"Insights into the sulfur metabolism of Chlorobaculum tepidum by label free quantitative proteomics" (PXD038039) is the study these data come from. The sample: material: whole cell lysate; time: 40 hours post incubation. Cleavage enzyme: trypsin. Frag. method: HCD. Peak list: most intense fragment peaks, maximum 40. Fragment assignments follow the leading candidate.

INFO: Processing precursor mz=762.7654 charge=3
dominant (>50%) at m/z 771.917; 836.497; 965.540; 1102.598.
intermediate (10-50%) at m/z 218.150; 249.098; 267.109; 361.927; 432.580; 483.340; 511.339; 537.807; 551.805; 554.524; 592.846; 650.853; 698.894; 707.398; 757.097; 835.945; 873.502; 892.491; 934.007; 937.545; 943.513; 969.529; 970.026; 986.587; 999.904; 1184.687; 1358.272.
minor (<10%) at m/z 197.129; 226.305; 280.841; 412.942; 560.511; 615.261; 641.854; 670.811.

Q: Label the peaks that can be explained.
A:
- 218.150: y2
- 873.502: y8
- 986.587: y9
- 1184.687: y11
- 592.846: y11(2+)
- 511.339: b4
- 836.497: b7
- 965.540: b8
- 1102.598: b9
- 551.805: b9(2+)
- 650.853: b11(2+)
- 707.398: b12(2+)
- 771.917: b13(2+)
- 835.945: b14(2+)
- 892.491: b15(2+)
- 641.854: b11-H2O(2+)
- 934.007: b16-H2O(2+)
- 969.529: b17-H2O(2+)
- 483.340: a4
- 937.545: a8
- 249.098: int(EH-H2O)
- 267.109: int(EH)
- 970.026: b17-H2O(2+) 13C

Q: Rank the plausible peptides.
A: RIQIPLDEHPTIEQLTALAK
Confidence in the match: confident
Runners-up: nothing close

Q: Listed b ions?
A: b4, b7, b8, b9, b11, b12, b13, b14 and b15.

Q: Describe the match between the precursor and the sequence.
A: The calculated value is m/z 762.7654, and the resulting error is 0.0 ppm.